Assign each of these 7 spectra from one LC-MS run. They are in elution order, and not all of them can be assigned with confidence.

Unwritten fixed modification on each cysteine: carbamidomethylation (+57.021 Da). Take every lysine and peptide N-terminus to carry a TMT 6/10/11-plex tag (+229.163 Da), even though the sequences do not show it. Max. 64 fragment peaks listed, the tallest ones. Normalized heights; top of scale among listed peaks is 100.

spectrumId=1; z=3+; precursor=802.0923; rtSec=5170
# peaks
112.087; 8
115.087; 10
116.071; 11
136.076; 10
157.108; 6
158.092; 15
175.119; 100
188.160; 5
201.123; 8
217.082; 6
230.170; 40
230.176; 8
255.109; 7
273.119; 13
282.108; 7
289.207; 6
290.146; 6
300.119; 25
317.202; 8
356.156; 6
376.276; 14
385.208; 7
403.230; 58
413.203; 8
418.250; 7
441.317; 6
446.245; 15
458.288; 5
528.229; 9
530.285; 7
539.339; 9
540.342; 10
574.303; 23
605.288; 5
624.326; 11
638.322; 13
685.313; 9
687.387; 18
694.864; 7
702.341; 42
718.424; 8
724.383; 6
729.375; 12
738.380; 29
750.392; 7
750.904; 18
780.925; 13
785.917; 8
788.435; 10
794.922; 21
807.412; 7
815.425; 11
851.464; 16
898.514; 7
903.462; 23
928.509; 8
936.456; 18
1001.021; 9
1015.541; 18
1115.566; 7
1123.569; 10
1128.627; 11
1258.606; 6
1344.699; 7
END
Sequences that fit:
#1 SEQLTDRSEISLLPSDIDR picked at isotope +1 (99%)
Theoretical neutral mass: 2402.2492 Da
Organism: Homo sapiens
Observed mass: 2403.255 Da (M+1 peak)
Annotation: 175.119: y1 | 290.146: y2 | 403.230: y3 | 605.288: y5 | 702.341: y6 | 815.425: y7 | 928.509: y8 | 1015.541: y9 | 1128.627: y10 | 1344.699: y12 | 750.904: y13(2+) | 317.202: b1 | 446.245: b2 | 574.303: b3 | 687.387: b4 | 788.435: b5 | 903.462: b6 | 530.285: b7(2+) | 638.322: b9(2+) | 694.864: b10(2+) | 738.380: b11(2+) | 794.922: b12(2+) | 851.464: b13(2+) | 1001.021: b16(2+) | 157.108: y1-18 | 158.092: y1-17 | 273.119: y2-17 | 685.313: y6-17 | 1258.606: b9-17 | 729.375: b11-18(2+) | 785.917: b12-18(2+) | 289.207: a1 | 418.250: a2 | 201.123: internal IS | 217.082: internal TD | 282.108: internal PSD-18 | 300.119: internal PSD | 413.203: internal LPSD | 528.229: internal PSDID | 112.087: imm. R-17 | 230.170: intact tag

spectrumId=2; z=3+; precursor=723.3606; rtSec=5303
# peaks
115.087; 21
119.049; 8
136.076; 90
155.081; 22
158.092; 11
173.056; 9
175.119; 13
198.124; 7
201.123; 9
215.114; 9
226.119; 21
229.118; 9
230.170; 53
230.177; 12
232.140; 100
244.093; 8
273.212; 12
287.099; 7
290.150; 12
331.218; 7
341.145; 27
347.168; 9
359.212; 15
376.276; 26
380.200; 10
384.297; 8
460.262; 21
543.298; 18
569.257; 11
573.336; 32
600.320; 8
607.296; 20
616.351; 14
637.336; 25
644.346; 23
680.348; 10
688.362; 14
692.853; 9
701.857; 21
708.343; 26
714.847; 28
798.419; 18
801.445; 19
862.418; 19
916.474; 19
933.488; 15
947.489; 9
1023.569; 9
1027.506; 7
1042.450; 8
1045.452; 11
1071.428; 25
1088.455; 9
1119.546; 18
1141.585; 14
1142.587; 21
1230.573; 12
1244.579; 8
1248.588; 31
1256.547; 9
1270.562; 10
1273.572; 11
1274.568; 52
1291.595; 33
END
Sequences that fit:
#1 ETM(+15.99)TPGYPQDLDIIDGR picked at isotope +2 (99%)
Theoretical neutral mass: 2165.0513 Da
Organism: Homo sapiens
Observed mass: 2167.060 Da (M+2 peak)
Annotation: 175.119: y1 | 232.140: y2 | 347.168: y3 | 573.336: y5 | 688.362: y6 | 801.445: y7 | 916.474: y8 | 1141.585: y10 | 359.212: b1 | 460.262: b2 | 607.296: b3 | 708.343: b4 | 862.418: b6 | 158.092: y1-17 | 215.114: y2-17 | 1027.506: y9-17 | 543.298: b3-64 | 644.346: b4-64 | 798.419: b6-64 | 331.218: a1 | 680.348: a4 | 341.145: internal PQD | 569.257: internal PQDLD | 136.076: imm. Y | 230.170: intact tag | 1142.587: y10 isotope

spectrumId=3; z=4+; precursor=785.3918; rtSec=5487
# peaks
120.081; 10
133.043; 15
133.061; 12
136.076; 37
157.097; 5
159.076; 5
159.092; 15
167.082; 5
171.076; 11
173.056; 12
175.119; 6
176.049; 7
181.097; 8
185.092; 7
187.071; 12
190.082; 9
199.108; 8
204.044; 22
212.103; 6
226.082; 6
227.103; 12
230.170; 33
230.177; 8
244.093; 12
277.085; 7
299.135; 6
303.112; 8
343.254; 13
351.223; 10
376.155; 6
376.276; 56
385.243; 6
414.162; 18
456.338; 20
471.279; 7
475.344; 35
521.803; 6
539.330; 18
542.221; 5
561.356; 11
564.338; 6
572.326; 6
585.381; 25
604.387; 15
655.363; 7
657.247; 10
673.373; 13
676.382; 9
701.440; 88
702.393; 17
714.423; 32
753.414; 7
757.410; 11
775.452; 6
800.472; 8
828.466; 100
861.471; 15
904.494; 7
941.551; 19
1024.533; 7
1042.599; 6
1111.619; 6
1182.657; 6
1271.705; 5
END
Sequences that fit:
#1 IIEENITSAAPSNDQDGEYCPEVK picked at isotope +1 (98%)
Theoretical neutral mass: 3136.5276 Da
Organism: Homo sapiens
Observed mass: 3137.538 Da (M+1 peak)
Annotation: 376.276: y1 | 475.344: y2 | 604.387: y3 | 701.440: y4 | 351.223: y4(2+) | 861.471: y5 | 1024.533: y6 | 343.254: b1 | 456.338: b2 | 585.381: b3 | 714.423: b4 | 828.466: b5 | 941.551: b6 | 1042.599: b7 | 1271.705: b10 | 1111.619: b8-18 | 1182.657: b9-18 | 800.472: a5 | 157.097: internal PS-28 | 159.076: internal SA | 167.082: internal PS-18 | 173.056: internal DG | 185.092: internal PS | 187.071: internal GE | 199.108: internal PE-28 | 226.082: internal EN-18 | 227.103: internal PE | 244.093: internal EN | 299.135: internal PSN | 414.162: internal PSND | 542.221: internal PSNDQ | 657.247: internal PSNDQD | 133.043: imm. C(cam) | 136.076: imm. Y | 230.170: intact tag

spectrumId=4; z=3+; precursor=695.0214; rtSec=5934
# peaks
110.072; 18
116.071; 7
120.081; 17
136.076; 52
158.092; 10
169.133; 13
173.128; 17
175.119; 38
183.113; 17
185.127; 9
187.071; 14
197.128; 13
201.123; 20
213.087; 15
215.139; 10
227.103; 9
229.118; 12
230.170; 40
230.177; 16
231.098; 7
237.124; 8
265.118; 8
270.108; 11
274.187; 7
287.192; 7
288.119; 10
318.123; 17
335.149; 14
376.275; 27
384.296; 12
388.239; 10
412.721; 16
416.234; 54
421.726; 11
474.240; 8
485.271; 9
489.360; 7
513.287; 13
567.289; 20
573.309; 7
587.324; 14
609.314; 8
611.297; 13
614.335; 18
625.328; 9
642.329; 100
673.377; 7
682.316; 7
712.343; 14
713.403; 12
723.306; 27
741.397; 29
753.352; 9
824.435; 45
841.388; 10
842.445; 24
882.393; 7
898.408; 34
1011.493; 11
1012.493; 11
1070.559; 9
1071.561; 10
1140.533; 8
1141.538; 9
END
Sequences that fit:
#1 GEPEVTVEIGETYLCR picked at isotope +2 (99%)
Theoretical neutral mass: 2080.0350 Da
Organism: Homo sapiens
Observed mass: 2082.042 Da (M+2 peak)
Annotation: 175.119: y1 | 335.149: y2 | 611.297: y4 | 712.343: y5 | 841.388: y6 | 898.408: y7 | 1011.493: y8 | 1140.533: y9 | 287.192: b1 | 416.234: b2 | 513.287: b3 | 642.329: b4 | 741.397: b5 | 842.445: b6 | 1070.559: b8 | 158.092: y1-17 | 318.123: y2-17 | 824.435: b6-18 | 388.239: a2 | 614.335: a4 | 713.403: a5 | 173.128: internal VT-28 | 183.113: internal VT-18 | 187.071: internal GE | 201.123: internal VT | 213.087: internal ET-18 | 227.103: internal EP | 229.118: internal EV | 231.098: internal ET | 237.124: internal TY-28 | 265.118: internal TY | 270.108: internal GET-18 | 288.119: internal GET | 136.076: imm. Y | 230.170: intact tag | 1012.493: y8 isotope | 1071.561: b8 isotope | 1141.538: y9 isotope

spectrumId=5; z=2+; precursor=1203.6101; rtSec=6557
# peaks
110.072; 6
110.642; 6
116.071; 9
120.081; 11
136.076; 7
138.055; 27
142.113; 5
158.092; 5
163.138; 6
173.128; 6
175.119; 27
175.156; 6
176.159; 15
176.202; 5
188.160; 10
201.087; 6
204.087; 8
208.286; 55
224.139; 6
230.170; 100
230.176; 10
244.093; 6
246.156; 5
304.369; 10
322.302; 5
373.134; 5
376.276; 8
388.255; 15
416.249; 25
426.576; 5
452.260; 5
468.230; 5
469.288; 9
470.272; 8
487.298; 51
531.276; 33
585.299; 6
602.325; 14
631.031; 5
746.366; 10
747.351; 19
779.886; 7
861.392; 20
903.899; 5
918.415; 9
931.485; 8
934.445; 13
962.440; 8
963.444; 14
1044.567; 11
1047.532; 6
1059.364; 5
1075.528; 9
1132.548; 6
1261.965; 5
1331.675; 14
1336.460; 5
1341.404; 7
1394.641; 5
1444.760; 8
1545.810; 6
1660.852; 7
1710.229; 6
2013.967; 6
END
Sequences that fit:
#1 WN(+0.98)TDNTLGTEITVEDQLAR (95%)
Theoretical neutral mass: 2405.1913 Da
Organism: Homo sapiens
Observed mass: 2405.206 Da
Annotation: 175.119: y1 | 246.156: y2 | 487.298: y4 | 602.325: y5 | 931.485: y8 | 1044.567: y9 | 1331.675: y12 | 1444.760: y13 | 1545.810: y14 | 416.249: b1 | 531.276: b2 | 747.351: b4 | 861.392: b5 | 962.440: b6 | 1075.528: b7 | 1132.548: b8 | 158.092: y1-17 | 469.288: y4-18 | 470.272: y4-17 | 585.299: y5-17 | 388.255: a1 | 934.445: a6 | 1047.532: a7 | 373.134: internal EDQ | 230.170: intact tag

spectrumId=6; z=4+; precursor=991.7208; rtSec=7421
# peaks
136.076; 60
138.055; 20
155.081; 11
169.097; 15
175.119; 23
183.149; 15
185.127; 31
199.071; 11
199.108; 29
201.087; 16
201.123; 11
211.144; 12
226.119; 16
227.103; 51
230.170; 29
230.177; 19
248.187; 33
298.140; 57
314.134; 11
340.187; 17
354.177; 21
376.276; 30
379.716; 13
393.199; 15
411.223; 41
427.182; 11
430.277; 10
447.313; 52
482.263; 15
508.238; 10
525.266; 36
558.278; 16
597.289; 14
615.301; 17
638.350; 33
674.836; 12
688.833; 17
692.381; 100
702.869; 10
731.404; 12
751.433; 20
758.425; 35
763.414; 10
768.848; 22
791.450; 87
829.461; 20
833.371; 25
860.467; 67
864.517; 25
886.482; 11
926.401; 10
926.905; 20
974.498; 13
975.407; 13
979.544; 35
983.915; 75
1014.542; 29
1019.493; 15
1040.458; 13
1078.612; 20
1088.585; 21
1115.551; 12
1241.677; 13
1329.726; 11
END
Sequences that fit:
#1 VVGSADAGQYNLEITDAELSDDASYECQATEAALR picked at isotope +2 (60%)
#2 something unlisted (40%)
Observed mass: 3962.854 Da (M+2 peak)
Annotation: 175.119: y1 | 430.277: y4 | 731.404: y7 | 1019.493: y9 | 758.425: b6 | 829.461: b7 | 886.482: b8 | 1014.542: b9 | 136.076: imm. Y | 230.170: intact tag

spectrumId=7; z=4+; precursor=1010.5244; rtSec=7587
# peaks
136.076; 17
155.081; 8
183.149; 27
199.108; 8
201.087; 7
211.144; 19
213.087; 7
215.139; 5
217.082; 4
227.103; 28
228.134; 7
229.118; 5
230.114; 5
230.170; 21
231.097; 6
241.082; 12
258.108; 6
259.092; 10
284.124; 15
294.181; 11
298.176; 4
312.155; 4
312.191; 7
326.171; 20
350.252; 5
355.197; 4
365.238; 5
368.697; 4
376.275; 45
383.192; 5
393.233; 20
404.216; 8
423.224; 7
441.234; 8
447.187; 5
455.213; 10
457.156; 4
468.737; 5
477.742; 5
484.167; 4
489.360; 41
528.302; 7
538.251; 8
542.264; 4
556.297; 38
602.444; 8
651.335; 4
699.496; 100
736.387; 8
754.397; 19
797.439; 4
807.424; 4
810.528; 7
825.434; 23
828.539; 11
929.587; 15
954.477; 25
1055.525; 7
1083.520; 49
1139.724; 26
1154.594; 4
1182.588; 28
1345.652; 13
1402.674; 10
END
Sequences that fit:
#1 YYPTAEEVYGPEVETIVQEEDTQPLTEPIIK (99%)
Theoretical neutral mass: 4038.0655 Da
Organism: Homo sapiens
Observed mass: 4038.068 Da
Annotation: 376.275: y1 | 489.360: y2 | 602.444: y3 | 699.496: y4 | 350.252: y4(2+) | 828.539: y5 | 929.587: y6 | 1139.724: y8 | 393.233: b1 | 556.297: b2 | 754.397: b4 | 825.434: b5 | 954.477: b6 | 1083.520: b7 | 1182.588: b8 | 1345.652: b9 | 1402.674: b10 | 810.528: y5-18 | 736.387: b4-18 | 807.424: b5-18 | 365.238: a1 | 528.302: a2 | 797.439: a5 | 1055.525: a7 | 1154.594: a8 | 155.081: internal GP | 183.149: internal PL-28 | 199.108: internal PT | 201.087: internal AE | 211.144: internal PL | 213.087: internal ET-18 | 215.139: internal TI | 217.082: internal DT | 227.103: internal PE | 228.134: internal VQ | 229.118: internal EV | 230.114: internal TQ | 231.097: internal ET | 241.082: internal EE-18 | 258.108: internal QE | 259.092: internal EE | 284.124: internal GPE | 294.181: internal PLT-18 | 312.191: internal PLT | 326.171: internal PEV | 383.192: internal GPEV | 441.234: internal PLTE | 447.187: internal YGPE | 455.213: internal PEVE | 136.076: imm. Y | 230.170: intact tag

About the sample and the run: The sample was taken from Homo sapiens. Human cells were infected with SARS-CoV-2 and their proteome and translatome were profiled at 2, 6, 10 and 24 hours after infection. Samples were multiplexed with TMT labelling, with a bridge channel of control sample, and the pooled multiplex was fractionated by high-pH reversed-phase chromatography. Sample details: run type: fraction series; material: cells; fraction: 2. The peptides come from proteins digested with trypsin. Run on Q Exactive HF, fragmented with HCD.